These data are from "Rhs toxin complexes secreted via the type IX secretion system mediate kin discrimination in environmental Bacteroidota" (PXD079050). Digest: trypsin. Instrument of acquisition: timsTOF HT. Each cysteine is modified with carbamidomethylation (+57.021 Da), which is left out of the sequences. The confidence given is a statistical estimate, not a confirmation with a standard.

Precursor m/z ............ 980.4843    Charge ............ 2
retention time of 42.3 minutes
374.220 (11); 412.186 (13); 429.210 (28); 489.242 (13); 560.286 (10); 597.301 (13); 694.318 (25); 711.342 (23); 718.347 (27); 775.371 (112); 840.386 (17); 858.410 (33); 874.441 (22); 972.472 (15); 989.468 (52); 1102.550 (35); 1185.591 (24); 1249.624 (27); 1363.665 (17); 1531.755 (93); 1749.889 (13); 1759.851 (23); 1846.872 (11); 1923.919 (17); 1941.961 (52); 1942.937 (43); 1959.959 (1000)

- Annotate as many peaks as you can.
  y3 +AQR 374.220 | y4 +D 489.242 | y5 +A 560.286 | y7 +GT 718.347 | y8 +G 775.371 | y9 +V 874.441 | y10 +D 989.468 | y11 +L 1102.550 | y12 +F 1249.624 | y13 +N 1363.665 | y15 +PA 1531.755 | y18 +GGN 1759.851 | y19 +S 1846.872 | b5 429.210 | b7 +PA 597.301 | b8 +N 711.342 | b9 +F 858.410 | b12 +LDV 1185.591 | b5-NH3 412.186 | b8-NH3 694.318 | precursor 1959.959

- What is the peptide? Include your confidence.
  LSGGNPANFLDVGGTADAQR
P(correct): 0.99
Other contenders: n/a

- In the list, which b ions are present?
  b5, b7, b8, b9 and b12.

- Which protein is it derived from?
  Succinate--CoA ligase [ADP-forming] subunit beta (sucC, A0A3M7L5H1), residues 287 to 306.

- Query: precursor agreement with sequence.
  The deviation from the calculated m/z of 980.4796 is +4.8 ppm.

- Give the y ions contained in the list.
  y3, y4, y5, y7, y8, y9, y10, y11, y12, y13, y15, y18 and y19.